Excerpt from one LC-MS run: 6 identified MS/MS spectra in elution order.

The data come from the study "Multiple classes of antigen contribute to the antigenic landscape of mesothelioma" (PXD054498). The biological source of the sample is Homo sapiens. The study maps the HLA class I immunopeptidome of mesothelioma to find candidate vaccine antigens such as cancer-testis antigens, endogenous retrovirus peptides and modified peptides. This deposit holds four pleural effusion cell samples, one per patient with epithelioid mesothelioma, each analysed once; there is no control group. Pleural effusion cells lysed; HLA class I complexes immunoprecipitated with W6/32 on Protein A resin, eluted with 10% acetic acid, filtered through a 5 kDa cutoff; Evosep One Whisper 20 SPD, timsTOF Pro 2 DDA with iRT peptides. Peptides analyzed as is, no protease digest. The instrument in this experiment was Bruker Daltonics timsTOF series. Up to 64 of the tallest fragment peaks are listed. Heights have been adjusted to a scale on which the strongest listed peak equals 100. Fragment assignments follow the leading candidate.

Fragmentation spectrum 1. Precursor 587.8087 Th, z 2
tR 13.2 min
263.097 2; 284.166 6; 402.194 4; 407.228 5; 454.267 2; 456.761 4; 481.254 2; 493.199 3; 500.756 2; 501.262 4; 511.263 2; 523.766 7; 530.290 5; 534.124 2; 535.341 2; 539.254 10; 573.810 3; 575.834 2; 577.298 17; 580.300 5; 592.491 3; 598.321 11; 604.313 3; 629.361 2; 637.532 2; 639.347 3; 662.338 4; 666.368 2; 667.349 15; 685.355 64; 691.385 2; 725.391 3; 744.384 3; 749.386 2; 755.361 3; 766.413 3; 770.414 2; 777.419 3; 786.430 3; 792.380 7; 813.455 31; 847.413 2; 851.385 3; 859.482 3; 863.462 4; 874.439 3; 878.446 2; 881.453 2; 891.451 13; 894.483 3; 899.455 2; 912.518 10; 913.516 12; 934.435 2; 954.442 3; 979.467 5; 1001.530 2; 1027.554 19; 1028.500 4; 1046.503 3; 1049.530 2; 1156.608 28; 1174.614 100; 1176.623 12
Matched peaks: 284.166 -> y2 | 454.267 -> y4 | 598.321 -> y6 | 685.355 -> y7 | 813.455 -> y8 | 407.228 -> y8++ | 912.518 -> y9 | 456.761 -> y9++ | 1027.554 -> y10 | 263.097 -> b2 | 577.298 -> b5 | 792.380 -> b8 | 891.451 -> b9 | 1028.500 -> b10 | 580.300 -> y6-H2O | 667.349 -> y7-H2O | 894.483 -> y9-H2O | 874.439 -> b9-NH3 | 863.462 -> a9 | 1174.614 -> prec
ID: FDVKSGSAVHK - 99%
Calculated mass: 1173.6142 Da
Explained intensity: 65%
Measured neutral mass: 1173.603 Da
Residues the ladder does not order: G6-S7

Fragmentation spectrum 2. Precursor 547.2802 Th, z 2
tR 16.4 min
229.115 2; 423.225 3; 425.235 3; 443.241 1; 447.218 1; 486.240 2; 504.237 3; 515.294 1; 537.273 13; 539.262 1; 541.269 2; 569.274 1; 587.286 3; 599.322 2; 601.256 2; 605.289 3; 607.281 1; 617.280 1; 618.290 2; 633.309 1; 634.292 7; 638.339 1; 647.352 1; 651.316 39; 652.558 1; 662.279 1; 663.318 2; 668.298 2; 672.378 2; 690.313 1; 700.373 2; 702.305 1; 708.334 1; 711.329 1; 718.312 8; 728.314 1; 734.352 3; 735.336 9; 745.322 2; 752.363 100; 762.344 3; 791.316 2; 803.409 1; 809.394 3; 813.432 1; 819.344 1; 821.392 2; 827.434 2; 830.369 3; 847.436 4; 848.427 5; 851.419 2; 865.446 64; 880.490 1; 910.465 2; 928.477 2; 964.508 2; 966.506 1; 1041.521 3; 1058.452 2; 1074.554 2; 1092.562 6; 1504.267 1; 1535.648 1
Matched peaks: 423.225 -> y3 | 537.273 -> y4 | 651.316 -> y5 | 752.363 -> y6 | 865.446 -> y7 | 964.508 -> y8 | 229.115 -> b2 | 443.241 -> b4 | 827.434 -> b7 | 928.477 -> b8 | 633.309 -> y5-H2O | 634.292 -> y5-NH3 | 734.352 -> y6-H2O | 735.336 -> y6-NH3 | 847.436 -> y7-H2O | 848.427 -> y7-NH3 | 425.235 -> b4-H2O | 910.465 -> b8-H2O | 486.240 -> int. TNNR
ID: EVITNNRTF - 99%
Calculated mass: 1092.5564 Da
Explained intensity: 74%
Measured neutral mass: 1092.546 Da
Residues the ladder does not order: none

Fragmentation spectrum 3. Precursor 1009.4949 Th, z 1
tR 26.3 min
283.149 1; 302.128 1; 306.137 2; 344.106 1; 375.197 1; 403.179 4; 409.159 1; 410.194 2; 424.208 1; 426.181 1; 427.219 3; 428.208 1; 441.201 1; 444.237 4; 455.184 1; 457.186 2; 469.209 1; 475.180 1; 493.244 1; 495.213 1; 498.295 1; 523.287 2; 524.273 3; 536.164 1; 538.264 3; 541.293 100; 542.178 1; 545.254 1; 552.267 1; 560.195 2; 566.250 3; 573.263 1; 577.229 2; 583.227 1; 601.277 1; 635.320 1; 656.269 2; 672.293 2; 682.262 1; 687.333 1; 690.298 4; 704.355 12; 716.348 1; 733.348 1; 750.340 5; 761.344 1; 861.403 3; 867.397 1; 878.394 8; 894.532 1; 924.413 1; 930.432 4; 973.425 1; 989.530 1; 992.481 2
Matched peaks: 444.237 -> y4 | 541.293 -> y5 | 704.355 -> y6 | 867.397 -> y7 | 306.137 -> b3 | 469.209 -> b4 | 566.250 -> b5 | 750.340 -> b7 | 878.394 -> b8 | 427.219 -> y4-NH3 | 523.287 -> y5-H2O | 524.273 -> y5-NH3 | 687.333 -> y6-NH3 | 861.403 -> b8-NH3 | 441.201 -> a4 | 538.264 -> a5 | 992.481 -> prec-NH3 | 410.194 -> int. PPSQ | 495.213 -> int. AYYP
ID: AAYYPPSQI - 99%
Calculated mass: 1008.4916 Da
Explained intensity: 74%
Measured neutral mass: 1008.488 Da
Residues the ladder does not order: P6-S7

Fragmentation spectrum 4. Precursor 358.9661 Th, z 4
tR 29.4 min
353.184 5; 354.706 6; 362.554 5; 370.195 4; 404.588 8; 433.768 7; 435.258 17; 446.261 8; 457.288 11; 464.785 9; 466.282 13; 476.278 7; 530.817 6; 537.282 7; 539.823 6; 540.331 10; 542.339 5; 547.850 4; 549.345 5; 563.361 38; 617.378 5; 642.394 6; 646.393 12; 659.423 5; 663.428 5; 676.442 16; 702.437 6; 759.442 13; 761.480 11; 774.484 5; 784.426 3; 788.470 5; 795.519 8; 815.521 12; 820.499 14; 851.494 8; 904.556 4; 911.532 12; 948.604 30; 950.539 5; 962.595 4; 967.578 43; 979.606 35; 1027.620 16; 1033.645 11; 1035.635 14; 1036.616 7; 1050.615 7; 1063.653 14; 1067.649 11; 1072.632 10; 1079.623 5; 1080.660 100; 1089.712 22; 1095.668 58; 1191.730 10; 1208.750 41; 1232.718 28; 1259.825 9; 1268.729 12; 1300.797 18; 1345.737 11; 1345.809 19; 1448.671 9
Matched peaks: 563.361 -> y4 | 676.442 -> y5 | 979.606 -> y7 | 1080.660 -> y8 | 1208.750 -> y9 | 1345.809 -> y10 | 353.184 -> b3 | 659.423 -> y5-NH3 | 815.521 -> y6-NH3 | 962.595 -> y7-NH3 | 1191.730 -> y9-NH3 | 370.195 -> b6-H2O++ | 354.706 -> prec-NH3++++
ID: SHKTFRIKRFL - 99%
Calculated mass: 1431.8463 Da
Explained intensity: 33%
Measured neutral mass: 1431.835 Da
Residues the ladder does not order: F5-R6, K8-L11

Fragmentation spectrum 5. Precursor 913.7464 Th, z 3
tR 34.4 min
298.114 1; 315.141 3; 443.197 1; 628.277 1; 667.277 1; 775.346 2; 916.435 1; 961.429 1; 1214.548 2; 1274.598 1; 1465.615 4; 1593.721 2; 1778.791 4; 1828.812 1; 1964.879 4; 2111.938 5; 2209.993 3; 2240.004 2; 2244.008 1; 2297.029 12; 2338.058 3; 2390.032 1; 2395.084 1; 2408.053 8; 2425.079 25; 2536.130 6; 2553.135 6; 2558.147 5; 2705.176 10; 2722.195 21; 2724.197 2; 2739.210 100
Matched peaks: 667.277 -> y5 | 1465.615 -> y11 | 1593.721 -> y12 | 1778.791 -> y14 | 1964.879 -> y15 | 2111.938 -> y16 | 2240.004 -> y17 | 2297.029 -> y18 | 2425.079 -> y19 | 2553.135 -> y20 | 315.141 -> b2 | 443.197 -> b3 | 628.277 -> b5 | 775.346 -> b6 | 961.429 -> b7 | 1274.598 -> b10 | 2209.993 -> b17 | 2338.058 -> b18 | 2395.084 -> b19 | 2558.147 -> b20 | 2408.053 -> y19-NH3 | 2536.130 -> y20-NH3 | 298.114 -> b2-NH3 | 2739.210 -> prec
ID: WQQGQFWGQKPWSQHYHQGYY - 99%
Calculated mass: 2738.2203 Da
Explained intensity: 84%
Measured neutral mass: 2738.217 Da
Residues the ladder does not order: G8-Q9, P11-Y16

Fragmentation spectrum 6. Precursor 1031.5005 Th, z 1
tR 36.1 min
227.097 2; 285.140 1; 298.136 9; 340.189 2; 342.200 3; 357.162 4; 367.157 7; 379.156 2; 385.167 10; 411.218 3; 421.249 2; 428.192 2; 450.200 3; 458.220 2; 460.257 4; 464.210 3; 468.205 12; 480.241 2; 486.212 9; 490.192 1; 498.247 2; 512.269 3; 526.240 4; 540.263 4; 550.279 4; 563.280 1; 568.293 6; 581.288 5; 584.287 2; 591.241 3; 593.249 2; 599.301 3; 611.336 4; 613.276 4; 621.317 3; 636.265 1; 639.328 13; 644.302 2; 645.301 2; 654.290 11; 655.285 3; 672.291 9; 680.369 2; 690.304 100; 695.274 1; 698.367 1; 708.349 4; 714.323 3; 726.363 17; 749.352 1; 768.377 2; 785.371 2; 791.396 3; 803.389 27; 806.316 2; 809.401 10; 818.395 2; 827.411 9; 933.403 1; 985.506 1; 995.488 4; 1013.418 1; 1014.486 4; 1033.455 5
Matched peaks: 464.210 -> y4 | 593.249 -> y5 | 690.304 -> y6 | 803.389 -> y7 | 342.200 -> b3 | 568.293 -> b5 | 639.328 -> b6 | 726.363 -> b7 | 827.411 -> b8 | 672.291 -> y6-H2O | 785.371 -> y7-H2O | 550.279 -> b5-H2O | 621.317 -> b6-H2O | 708.349 -> b7-H2O | 809.401 -> b8-H2O | 611.336 -> a6 | 698.367 -> a7 | 227.097 -> int. PE | 298.136 -> int. PEA | 340.189 -> int. LPE | 385.167 -> int. PEAS | 411.218 -> int. LPEA | 486.212 -> int. PEAST
ID: EVLPEASTW - 99%
Calculated mass: 1030.4971 Da
Explained intensity: 67%
Measured neutral mass: 1030.493 Da
Residues the ladder does not order: E1-V2